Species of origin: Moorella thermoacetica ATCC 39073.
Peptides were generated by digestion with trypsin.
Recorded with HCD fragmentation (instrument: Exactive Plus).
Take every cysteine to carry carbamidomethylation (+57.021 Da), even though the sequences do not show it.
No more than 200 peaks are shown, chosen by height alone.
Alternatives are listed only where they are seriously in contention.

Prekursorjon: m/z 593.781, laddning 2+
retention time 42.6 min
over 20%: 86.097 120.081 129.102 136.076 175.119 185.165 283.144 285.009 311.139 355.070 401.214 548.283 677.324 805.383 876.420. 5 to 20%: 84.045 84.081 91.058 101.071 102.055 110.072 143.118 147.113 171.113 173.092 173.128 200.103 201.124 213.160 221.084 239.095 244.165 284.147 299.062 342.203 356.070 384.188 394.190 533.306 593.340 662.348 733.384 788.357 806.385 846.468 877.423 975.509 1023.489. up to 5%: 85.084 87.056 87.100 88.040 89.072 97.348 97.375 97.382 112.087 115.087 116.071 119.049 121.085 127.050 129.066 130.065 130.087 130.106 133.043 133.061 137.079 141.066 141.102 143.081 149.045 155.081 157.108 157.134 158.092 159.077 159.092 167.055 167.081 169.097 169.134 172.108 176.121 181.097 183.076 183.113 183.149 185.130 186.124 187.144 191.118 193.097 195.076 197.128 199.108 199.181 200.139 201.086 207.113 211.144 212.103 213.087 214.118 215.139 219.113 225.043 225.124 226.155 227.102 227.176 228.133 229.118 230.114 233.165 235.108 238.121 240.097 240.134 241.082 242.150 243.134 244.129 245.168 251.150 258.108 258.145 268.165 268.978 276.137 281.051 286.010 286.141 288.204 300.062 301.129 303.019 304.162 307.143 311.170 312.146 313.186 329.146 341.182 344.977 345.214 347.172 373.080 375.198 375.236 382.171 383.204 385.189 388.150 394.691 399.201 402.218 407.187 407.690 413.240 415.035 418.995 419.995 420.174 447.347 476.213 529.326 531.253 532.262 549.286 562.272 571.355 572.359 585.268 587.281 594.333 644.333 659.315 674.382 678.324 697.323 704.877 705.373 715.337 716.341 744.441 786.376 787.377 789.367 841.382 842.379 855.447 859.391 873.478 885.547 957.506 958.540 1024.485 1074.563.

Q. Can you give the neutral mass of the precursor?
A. First m/z − 1.00728, then × 2: 1185.547 Da.

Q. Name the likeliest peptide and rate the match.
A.
#1 YFAQEFPER (prob. 99%)

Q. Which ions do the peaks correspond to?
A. 175.119 is y1 | 304.162 is y2 | 401.214 is y3 | 548.283 is y4 | 677.324 is y5 | 805.383 is y6 | 876.420 is y7 | 1023.489 is y8 | 311.139 is b2 | 157.108 is y1-H2O | 158.092 is y1-NH3 | 383.204 is y3-H2O | 384.188 is y3-NH3 | 531.253 is y4-NH3 | 659.315 is y5-H2O | 787.377 is y6-H2O | 788.357 is y6-NH3 | 394.190 is y6-H2O 2+ | 859.391 is y7-NH3 | 283.144 is a2 | 585.268 is prec-NH3 2+ | 172.108 is internal-AQ-CO | 191.118 is internal-FA-CO | 199.108 is internal-PE-CO | 200.103 is internal-AQ | 219.113 is internal-FA | 227.102 is internal-PE | 230.114 is internal-QE-CO | 240.097 is internal-QE-H2O | 258.108 is internal-QE | 329.146 is internal-AQE | 347.172 is internal-FAQ | 476.213 is internal-FAQE | 84.045 is imm(E-H2O) | 101.071 is imm(Q) | 102.055 is imm(E) | 112.087 is imm(R-NH3) | 120.081 is imm(F) | 136.076 is imm(Y) | 121.085 is imm(F) 13C | 137.079 is imm(Y) 13C | 176.121 is y1 13C | 284.147 is a2 13C | 385.189 is y3-NH3 13C | 394.691 is y6-H2O 2+ 13C | 402.218 is y3 13C | 549.286 is y4 13C | 678.324 is y5 13C | 789.367 is y6-NH3 13C | 806.385 is y6 13C | 877.423 is y7 13C | 1024.485 is y8 13C
Apparently also in the isolation window: LVELAEGTSIR/2 at m/z 594.34, with 213.160 is b2 | 288.204 is y2 | 342.203 is b3 | 375.236 is y3 | 533.306 is y5 | 662.348 is y6 | 733.384 is y7 | 846.468 is y8 | 975.509 is y9